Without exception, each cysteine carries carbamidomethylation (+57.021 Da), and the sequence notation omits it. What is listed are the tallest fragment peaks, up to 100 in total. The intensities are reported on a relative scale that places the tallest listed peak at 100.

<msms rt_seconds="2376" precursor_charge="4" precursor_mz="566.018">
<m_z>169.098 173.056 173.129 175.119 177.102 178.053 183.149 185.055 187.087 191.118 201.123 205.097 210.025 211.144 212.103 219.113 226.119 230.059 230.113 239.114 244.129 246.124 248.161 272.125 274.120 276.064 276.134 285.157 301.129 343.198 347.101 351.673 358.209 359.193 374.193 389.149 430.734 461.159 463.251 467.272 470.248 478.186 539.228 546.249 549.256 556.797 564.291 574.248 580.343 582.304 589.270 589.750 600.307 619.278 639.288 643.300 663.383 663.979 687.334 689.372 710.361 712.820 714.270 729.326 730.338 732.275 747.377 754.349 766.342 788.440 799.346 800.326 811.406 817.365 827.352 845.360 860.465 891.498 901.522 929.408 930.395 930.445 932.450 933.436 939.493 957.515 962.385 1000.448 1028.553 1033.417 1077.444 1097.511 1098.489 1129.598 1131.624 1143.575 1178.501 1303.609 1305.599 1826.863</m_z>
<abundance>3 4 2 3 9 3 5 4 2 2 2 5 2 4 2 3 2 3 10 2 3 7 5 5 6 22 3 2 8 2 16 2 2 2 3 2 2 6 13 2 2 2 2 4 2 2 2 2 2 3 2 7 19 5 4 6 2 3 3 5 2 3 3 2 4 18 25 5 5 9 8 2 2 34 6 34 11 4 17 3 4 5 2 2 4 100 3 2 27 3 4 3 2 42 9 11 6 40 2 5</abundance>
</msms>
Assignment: DGVYHCLICDAPLFHSQTK (confidence 0.99)
Theoretical neutral mass: 2260.0405 Da
Explained intensity: 65%
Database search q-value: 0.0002
Neutral mass: 2260.043 Da
Peak identities:
- y2, 248.161
- y4, 463.251
- y5, 600.307
- y6, 747.377
- y6++, 374.193
- y7, 860.465
- y7++, 430.734
- y8, 957.515
- y9, 1028.553
- y10, 1143.575
- y11, 1303.609
- y15, 1826.863
- y16+++, 663.979
- b2, 173.056
- b3, 272.125
- b6, 732.275
- b7, 845.360
- y3-H2O, 358.209
- y3-NH3, 359.193
- y5-H2O, 582.304
- y11-H2O++, 643.300
- b6-H2O, 714.270
- b7-H2O, 827.352
- a3, 244.129
- a7, 817.365
- precursor+++, 754.349
- int(AP), 169.098
- int(PL-CO), 183.149
- int(PL), 211.144
- int(QT-H2O), 212.103
- int(QT), 230.113
- int(CL), 274.120
- int(CD), 276.064
- int(YH), 301.129
- int(CDA), 347.101
- int(ICD), 389.149
- int(YHC), 461.159
- int(YHCL), 574.248
- int(PLFHSQ), 710.361

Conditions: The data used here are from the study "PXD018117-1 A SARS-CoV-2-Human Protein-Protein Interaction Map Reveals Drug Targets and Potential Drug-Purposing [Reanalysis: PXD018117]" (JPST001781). Enzyme used for proteolysis: trypsin. Instrument: Q Exactive Plus.